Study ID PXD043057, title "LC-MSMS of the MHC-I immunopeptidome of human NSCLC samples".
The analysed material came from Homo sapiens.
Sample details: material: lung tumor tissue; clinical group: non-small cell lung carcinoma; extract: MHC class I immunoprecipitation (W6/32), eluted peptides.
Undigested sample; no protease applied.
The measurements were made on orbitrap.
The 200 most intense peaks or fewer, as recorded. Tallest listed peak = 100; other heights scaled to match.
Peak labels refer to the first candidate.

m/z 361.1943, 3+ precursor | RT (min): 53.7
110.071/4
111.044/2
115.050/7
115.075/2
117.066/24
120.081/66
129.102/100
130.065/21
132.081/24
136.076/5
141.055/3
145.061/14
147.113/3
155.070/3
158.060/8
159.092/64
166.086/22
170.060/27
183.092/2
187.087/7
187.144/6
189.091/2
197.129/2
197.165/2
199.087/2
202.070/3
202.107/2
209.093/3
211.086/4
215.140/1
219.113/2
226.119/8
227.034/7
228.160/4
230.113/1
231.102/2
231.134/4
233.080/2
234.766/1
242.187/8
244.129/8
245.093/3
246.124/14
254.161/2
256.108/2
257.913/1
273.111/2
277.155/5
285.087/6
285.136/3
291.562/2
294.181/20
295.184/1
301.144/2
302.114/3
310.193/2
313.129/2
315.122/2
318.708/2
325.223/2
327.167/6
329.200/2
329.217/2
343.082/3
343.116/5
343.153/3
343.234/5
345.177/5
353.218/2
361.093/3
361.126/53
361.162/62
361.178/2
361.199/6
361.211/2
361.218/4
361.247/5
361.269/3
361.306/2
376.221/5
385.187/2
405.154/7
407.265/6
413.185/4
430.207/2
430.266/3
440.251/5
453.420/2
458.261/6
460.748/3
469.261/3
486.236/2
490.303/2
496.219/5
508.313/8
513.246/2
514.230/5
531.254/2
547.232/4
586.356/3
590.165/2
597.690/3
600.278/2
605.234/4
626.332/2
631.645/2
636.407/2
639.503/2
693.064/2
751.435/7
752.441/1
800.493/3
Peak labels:
y1: 166.086
y2: 294.181
y3: 407.265
y4: 508.313
y5: 636.407
y5^2: 318.708
y6: 751.435
y6^2: 376.221
y7^2: 469.261
b2: 145.061
y2-NH3: 277.155
y4-H2O: 490.303
y5-NH3^2: 310.193
y7-NH3^2: 460.748
b3-H2O: 313.129
a2: 117.066
int KTL-H2O: 325.223
int DKT-H2O: 327.167
int KTL: 343.234
int DKT: 345.177
int WDK: 430.207
int DKTL: 458.261
int WDKT: 531.254
Imm-F: 120.081
Imm-W: 159.092
y2+i: 295.184
y6+i: 752.441
Possible identities:
  GSWDKTLKF	firm
Modified residues: none
Chemical formula: C51H76N12O14
Calculated mass: 1080.5604 Da
Precursor error: +0.6 ppm
Species: Homo sapiens
Neutral mass: 1080.561 Da
Order not fixed by the main ion series: G1-S2